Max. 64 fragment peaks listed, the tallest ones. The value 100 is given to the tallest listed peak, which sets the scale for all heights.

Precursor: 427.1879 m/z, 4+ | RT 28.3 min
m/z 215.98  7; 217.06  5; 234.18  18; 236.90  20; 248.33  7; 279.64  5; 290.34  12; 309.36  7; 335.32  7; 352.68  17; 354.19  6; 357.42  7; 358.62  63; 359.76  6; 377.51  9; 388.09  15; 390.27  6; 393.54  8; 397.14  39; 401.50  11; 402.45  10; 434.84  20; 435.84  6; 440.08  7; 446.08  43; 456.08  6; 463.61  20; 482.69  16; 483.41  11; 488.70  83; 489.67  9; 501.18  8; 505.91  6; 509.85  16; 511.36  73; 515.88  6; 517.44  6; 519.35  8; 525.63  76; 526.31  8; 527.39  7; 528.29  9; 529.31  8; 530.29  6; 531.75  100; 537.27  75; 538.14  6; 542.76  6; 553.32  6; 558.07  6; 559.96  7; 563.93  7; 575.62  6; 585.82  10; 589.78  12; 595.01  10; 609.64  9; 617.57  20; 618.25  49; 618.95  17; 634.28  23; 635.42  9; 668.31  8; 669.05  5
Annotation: y3++ at 236.90; y6++ at 434.84; y6+++ at 290.34; y7++ at 463.61; b4 at 519.35; b5 at 634.28; b10++ at 618.25; b3-H2O at 354.19; b8++ or y11+++ at 488.70; b12+++ or y4-H2O at 511.36; b5 M+1 at 635.42
Best hit: NEKFDFGHW[Oxidation]GHC[Carbamidomethyl]R, probability 45%; NEKFDFGH[Oxidation]WGHC[Carbamidomethyl]R, probability 25%; other, probability 30%
The peaks do not settle the modification site.

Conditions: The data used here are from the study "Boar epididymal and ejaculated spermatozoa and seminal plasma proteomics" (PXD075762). Organism of origin: Sus scrofa domesticus. SDS protein extraction, SDS-PAGE (4-20%) cut into 20 bands, in-gel digestion, C18 zip-tip cleanup; nanoLC (PepMap C18 50 cm, 90 min gradient) on LTQ Orbitrap Velos, positive DDA top-20 CID. Recorded for this sample: strain: Pietrain; material: ejaculated spermatozoa; health: mature fertile; fraction: gel band 19; extract: SDS extraction, SDS-PAGE in-gel tryptic digest. Enzyme: trypsin. Data were collected with CID fragmentation on LTQ Orbitrap Velos. Fragment masses are of low resolution, good to about 0.5 m/z.